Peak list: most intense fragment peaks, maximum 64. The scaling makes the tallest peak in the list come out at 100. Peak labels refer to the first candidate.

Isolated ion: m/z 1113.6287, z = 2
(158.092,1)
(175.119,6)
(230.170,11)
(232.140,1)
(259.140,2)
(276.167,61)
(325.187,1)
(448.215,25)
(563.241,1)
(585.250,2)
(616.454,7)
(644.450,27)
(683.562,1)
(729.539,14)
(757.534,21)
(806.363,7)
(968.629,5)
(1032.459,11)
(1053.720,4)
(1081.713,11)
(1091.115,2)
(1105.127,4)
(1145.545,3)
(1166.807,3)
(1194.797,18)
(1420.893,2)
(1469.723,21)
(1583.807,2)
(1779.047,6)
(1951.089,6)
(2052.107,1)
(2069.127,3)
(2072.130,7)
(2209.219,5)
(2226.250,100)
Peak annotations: {"y1 +R": 175.12, "y2 +T": 276.17, "y4 +GD": 448.22, "y5 +D": 563.24, "y8 +GSV": 806.36, "y10 +PE": 1032.46, "y11 +L": 1145.55, "y14 +PNL": 1469.72, "b2 +[TMT6plex]-GK[TMT6plex]": 644.45, "b3 +I": 757.53, "b5 +PN": 968.63, "b6 +L": 1081.71, "b7 +L": 1194.80, "b9 +PE": 1420.89, "b13": 1779.05, "b15 +GD": 1951.09, "y1-NH3": 158.09, "y2-NH3": 259.14, "a2": 616.45, "a3": 729.54, "a6": 1053.72, "a7": 1166.81, "p": 2226.25, "int IPN": 325.19, "int PEGSVD": 585.25, "tag ion": 230.17}
Suggested sequence: [TMT6plex]-GK[TMT6plex]IPNLLPEGSVDGDTR
Confidence in the match: confident, 99%
Mods: a TMT 6/10/11-plex tag on the N-terminus and a TMT 6/10/11-plex tag on K2
Formula: C91[13C]8H166N24[15N]2O31
Monoisotopic mass: 2225.2421 Da
Error: +0.3 ppm
Species: Homo sapiens
Measured neutral mass: 2225.243 Da

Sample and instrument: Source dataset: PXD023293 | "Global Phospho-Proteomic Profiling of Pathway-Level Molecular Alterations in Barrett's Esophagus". The sample is from Homo sapiens. Biopsies lysed in 8 M urea, homogenized, reduced/alkylated, trypsin digested, TMT-11plex labelled and pooled; offline reverse-phase fractionation (discovery cohort); TiO2 phosphopeptide enrichment; Easy nLC 1200 nanoflow LC on Q Exactive HF-X, HCD; MaxQuant search. Recorded for this sample: material: esophageal biopsy; multiplexed: Barrett's esophagus, paired adjacent normal and non-Barrett's control biopsies. Digestion enzyme: trypsin. The instrument was Q Exactive HF-X. Charge deconvolution was applied to those fragments whose charge was readable.